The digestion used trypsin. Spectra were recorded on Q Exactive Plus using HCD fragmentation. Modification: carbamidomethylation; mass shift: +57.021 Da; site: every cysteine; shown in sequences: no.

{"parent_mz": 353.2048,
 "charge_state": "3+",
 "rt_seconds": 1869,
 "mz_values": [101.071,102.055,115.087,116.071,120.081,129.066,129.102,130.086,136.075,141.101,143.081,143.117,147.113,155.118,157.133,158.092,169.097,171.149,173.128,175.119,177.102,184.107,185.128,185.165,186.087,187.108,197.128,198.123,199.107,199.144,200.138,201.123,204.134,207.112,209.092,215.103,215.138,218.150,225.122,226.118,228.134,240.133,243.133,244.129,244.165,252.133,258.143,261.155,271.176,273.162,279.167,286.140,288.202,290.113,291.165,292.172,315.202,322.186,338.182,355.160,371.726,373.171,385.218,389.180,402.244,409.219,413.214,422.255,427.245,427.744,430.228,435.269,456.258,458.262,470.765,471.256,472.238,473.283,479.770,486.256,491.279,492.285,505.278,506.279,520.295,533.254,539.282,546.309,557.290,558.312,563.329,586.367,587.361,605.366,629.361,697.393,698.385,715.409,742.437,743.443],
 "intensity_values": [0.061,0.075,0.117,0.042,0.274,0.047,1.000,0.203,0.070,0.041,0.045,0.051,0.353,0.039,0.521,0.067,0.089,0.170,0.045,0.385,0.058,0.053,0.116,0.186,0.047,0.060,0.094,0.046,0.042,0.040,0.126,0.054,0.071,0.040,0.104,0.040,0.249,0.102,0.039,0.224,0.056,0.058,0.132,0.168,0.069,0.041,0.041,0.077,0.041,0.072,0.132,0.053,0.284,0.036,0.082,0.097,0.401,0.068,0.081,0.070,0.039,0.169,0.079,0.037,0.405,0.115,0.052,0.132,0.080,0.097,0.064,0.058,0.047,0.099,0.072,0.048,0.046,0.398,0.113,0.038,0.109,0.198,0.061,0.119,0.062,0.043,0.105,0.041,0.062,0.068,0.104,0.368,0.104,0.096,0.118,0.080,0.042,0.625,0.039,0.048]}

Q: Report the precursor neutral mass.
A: Take the m/z, subtract 1.00728, multiply what remains by 3, and you get 1056.593 Da.

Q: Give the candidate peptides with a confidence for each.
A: {"VDKELANIR": "99%"}

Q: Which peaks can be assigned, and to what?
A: y1+ 175.119; y2+ 288.202; y3+ 402.244; y4+ 473.283; y5+ 586.367; y6+ 715.409; y7++ 422.255; y8++ 479.770; b2+ 215.103; b4+ 472.238; y1-NH3+ 158.092; y2-NH3+ 271.176; y3-NH3+ 385.218; y4-NH3+ 456.258; y6-H2O+ 697.393; y6-NH3+ 698.385; y8-H2O++ 470.765; y8-NH3++ 471.256; a2+ 187.108; a3+ 315.202; int. DKE-H2O 355.160; int. DKE 373.171; int. DKEL 486.256; imm E 102.055

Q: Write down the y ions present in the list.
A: y1, y2, y3, y4, y5, y6, y7 and y8.

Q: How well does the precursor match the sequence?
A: Calculation gives m/z 353.2049, hence an error of -0.2 ppm.